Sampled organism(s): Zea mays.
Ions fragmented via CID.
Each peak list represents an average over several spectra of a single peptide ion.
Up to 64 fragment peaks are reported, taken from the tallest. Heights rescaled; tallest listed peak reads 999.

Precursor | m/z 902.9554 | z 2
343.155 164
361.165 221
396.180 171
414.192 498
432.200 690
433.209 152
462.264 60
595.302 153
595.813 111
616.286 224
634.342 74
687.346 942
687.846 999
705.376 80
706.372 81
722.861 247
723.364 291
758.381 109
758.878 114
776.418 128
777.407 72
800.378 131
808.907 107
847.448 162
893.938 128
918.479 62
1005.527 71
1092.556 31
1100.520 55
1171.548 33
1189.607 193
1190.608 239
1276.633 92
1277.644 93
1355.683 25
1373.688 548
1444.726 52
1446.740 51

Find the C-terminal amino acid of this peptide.
Arginine, written R.

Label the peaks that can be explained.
{"y15 2+ isotope": 687.846, "y15 2+": 687.346, "b5": 432.200, "y15": 1373.688, "b5-H2O": 414.192, "y16 2+ isotope": 723.364, "y16 2+": 722.861, "y13 isotope": 1190.608, "b7": 616.286, "b4": 361.165, "y13": 1189.607, "b4-H2O": 343.155, "y9": 847.448, "y13 2+": 595.302, "b5 isotope": 433.209, "b9": 800.378, "y8": 776.418, "precursor-H2O 2+": 893.938, "y17 2+ isotope": 758.878, "y13 2+ isotope": 595.813, "y17 2+": 758.381, "y18 2+": 808.907, "y14 isotope": 1277.644, "y14": 1276.633, "y7": 705.376, "y6": 634.342, "y11": 1005.527, "y10": 918.479, "y4": 462.264, "b13": 1100.520, "y16": 1444.726, "b14": 1171.548, "y12": 1092.556, "y15-H2O": 1355.683}

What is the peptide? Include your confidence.
TSTAAPSPSSAAAATASLSR (0.99)